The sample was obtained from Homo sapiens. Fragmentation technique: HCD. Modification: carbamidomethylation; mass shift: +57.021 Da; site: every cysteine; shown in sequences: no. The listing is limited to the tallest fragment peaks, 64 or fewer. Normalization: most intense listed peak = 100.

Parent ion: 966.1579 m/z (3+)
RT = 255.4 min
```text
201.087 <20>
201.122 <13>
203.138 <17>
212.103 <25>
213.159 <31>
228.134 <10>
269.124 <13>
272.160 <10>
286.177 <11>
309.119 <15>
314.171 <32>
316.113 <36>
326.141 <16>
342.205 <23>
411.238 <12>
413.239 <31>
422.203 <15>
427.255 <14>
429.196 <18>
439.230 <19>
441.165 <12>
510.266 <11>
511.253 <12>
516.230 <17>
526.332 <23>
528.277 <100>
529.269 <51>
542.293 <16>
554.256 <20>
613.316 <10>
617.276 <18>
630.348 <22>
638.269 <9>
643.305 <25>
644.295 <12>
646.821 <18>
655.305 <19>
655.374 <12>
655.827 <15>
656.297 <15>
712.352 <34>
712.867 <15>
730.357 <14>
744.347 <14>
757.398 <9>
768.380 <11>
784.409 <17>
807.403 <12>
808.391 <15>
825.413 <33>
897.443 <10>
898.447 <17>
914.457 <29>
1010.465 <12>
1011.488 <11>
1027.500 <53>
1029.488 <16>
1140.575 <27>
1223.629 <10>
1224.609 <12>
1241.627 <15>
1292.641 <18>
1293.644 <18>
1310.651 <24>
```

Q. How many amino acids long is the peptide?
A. Residue count: 28.

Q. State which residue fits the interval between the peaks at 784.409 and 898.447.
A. The peaks are 114.038 apart, matching asparagine (N) with residue mass 114.043.

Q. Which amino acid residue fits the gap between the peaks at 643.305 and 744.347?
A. The difference is 101.042, which corresponds to threonine (T), residue mass 101.048.

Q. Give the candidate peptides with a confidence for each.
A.
  LVEALEENELTSLAEDLLGLTDPNGGLA	confident, 99%

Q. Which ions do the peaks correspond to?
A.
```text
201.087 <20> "int. EA"
201.122 <13> "int. SL"
203.138 <17> "y2"
212.103 <25> "int. PN"
213.159 <31> "b2"
228.134 <10> "int. GGL"
269.124 <13> "int. PNG"
272.160 <10> "int. SLA"
286.177 <11> "?"
309.119 <15> "?"
314.171 <32> "int. EAL"
316.113 <36> "int. AED"
326.141 <16> "?"
342.205 <23> "b3"
411.238 <12> "?"
413.239 <31> "b4"
422.203 <15> "?"
427.255 <14> "?"
429.196 <18> "int. LAED"
439.230 <19> "int. PNGGL"
441.165 <12> "?"
510.266 <11> "?"
511.253 <12> "y6-17"
516.230 <17> "?"
526.332 <23> "?"
528.277 <100> "y6"
529.269 <51> "?"
542.293 <16> "?"
554.256 <20> "?"
613.316 <10> "?"
617.276 <18> "?"
630.348 <22> "?"
638.269 <9> "?"
643.305 <25> "y7"
644.295 <12> "?"
646.821 <18> "?"
655.305 <19> "?"
655.374 <12> "b6"
655.827 <15> "?"
656.297 <15> "?"
712.352 <34> "?"
712.867 <15> "?"
730.357 <14> "?"
744.347 <14> "y8"
757.398 <9> "?"
768.380 <11> "?"
784.409 <17> "b7"
807.403 <12> "?"
808.391 <15> "?"
825.413 <33> "?"
897.443 <10> "?"
898.447 <17> "b8"
914.457 <29> "y10"
1010.465 <12> "b9-17"
1011.488 <11> "?"
1027.500 <53> "b9"
1029.488 <16> "?"
1140.575 <27> "b10"
1223.629 <10> "b11-18"
1224.609 <12> "b11-17"
1241.627 <15> "b11"
1292.641 <18> "?"
1293.644 <18> "?"
1310.651 <24> "b12-18"
```

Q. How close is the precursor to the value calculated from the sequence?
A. The theoretical value, m/z 966.1606, yields a relative error of -2.8 ppm.